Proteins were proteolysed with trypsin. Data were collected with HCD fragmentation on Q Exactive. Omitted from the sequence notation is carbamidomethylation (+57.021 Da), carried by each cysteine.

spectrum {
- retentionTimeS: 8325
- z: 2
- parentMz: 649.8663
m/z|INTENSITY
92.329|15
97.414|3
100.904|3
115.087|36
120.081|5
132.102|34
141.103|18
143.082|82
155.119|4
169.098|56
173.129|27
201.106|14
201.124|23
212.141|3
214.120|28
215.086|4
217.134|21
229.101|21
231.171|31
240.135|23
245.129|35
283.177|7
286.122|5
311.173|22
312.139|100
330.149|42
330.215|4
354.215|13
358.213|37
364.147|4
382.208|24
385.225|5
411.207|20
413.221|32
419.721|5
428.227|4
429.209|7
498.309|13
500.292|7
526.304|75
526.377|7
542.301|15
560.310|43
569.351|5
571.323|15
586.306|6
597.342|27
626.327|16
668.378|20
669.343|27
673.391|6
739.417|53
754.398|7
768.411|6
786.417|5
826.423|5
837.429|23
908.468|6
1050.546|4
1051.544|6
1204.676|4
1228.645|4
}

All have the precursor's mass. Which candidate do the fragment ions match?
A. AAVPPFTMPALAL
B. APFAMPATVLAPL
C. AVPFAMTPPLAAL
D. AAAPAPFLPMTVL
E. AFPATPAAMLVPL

Answer: D
Series b and y, matched ions: 2 for A, 2 for B, 1 for C, 10 for D and 1 for E.

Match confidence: 0.99
What each peak is: a2 115.087 | Imm-F 120.081 | y1 132.102 | b2 143.082 | b3 214.120 | y2 231.171 | internal AAP 240.135 | a4 283.177 | b4 311.173 | internal PMT-H2O 312.139 | internal PMT 330.149 | a5 354.215 | internal PFL 358.213 | b5 382.208 | internal PAPF 413.221 | internal PAPFL 526.304 | y5-H2O 542.301 | y5 560.310 | internal PFLPM 586.306 | b7 626.327 | y6 673.391 | b8 739.417 | b11-H2O 1050.546 | b11-H2O M+1 1051.544